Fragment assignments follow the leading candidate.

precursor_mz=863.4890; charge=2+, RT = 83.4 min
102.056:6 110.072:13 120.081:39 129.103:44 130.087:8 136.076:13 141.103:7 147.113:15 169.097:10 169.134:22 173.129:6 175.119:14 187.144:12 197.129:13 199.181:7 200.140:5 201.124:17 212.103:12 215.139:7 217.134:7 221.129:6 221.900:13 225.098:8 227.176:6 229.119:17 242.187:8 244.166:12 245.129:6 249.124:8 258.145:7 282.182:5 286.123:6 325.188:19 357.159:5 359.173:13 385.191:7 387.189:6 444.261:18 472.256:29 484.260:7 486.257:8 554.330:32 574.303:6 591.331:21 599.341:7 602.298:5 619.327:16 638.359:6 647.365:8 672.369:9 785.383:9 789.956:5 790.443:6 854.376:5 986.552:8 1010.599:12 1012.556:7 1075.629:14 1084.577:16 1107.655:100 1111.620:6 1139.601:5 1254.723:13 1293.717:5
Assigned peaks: 102.056 [immonium E], 120.081 [immonium F], 175.119 [y1], 217.134 [a2], 245.129 [b2], 325.188 [int. PNL], 359.173 [b3], 444.261 [a4], 472.256 [b4], 554.330 [y10(2+)], 591.331 [a5], 602.298 [b5-17], 619.327 [b5], 672.369 [y6], 789.956 [y14(2+)], 1010.599 [y9], 1107.655 [y10], 1254.723 [y11]
Likeliest peptide: FPNLFPPLKPETVAR (confident)
Modified residues: none | Error: +1.2 ppm | Source protein: Short-chain dehydrogenase/reductase 3 (DHRS3, O75911) | Location: 234-248 | Organism: Homo sapiens | Precursor neutral mass: 1724.963 Da | Order taken from the database: P7-K9, P10-A14

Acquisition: Source organism: Homo sapiens. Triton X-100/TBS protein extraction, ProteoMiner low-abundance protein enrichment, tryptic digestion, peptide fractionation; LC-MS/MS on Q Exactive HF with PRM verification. Conditions of this sample: material: bladder tissue; method: LC-MS/MS, Q Exactive HF. enzyme=trypsin. Fragmented by HCD.